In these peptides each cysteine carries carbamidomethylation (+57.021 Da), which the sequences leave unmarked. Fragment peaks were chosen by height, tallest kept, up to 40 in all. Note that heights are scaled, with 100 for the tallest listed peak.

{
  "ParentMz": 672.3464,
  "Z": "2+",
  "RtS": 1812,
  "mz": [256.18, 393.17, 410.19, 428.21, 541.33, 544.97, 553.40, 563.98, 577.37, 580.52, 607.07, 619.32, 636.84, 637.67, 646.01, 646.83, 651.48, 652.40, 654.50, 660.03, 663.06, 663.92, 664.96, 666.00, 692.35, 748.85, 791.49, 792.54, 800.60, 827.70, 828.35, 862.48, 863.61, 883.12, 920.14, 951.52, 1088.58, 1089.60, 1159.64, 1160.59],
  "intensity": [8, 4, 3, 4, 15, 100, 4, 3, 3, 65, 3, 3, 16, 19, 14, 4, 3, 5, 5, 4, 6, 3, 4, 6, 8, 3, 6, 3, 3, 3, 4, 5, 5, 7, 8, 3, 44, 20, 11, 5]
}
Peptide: LAAPEAVDALMDK, 0.99
Calculated mass: 1342.6803 Da; Precursor mass error: -1.5 ppm; Share of listed intensity explained: 67%; Backbone bonds with an ion: 7 of 12; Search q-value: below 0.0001; Order not fixed by the main ion series: L1-A2, P4-E5, A9-L10, M11-K13
Marked peaks:
393.17,y3 +MDK
577.37,y5 +AL
692.35,y6 +D
791.49,y7 +V
862.48,y8 +A
1088.58,y10 +PE
544.97,y10++
1159.64,y11 +A
580.52,y11++
256.18,b3 +LAA
553.40,b6 +PEA
652.40,b7 +V
951.52,b10 +DAL
792.54,y7 isotope
1089.60,y10 isotope
1160.59,y11 isotope

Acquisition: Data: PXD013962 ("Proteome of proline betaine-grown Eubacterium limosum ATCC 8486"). The sample comes from Eubacterium limosum. Protease used: trypsin. The measurements were made on Orbitrap Fusion. Low-resolution MS/MS; allow 0.5 m/z on fragment masses.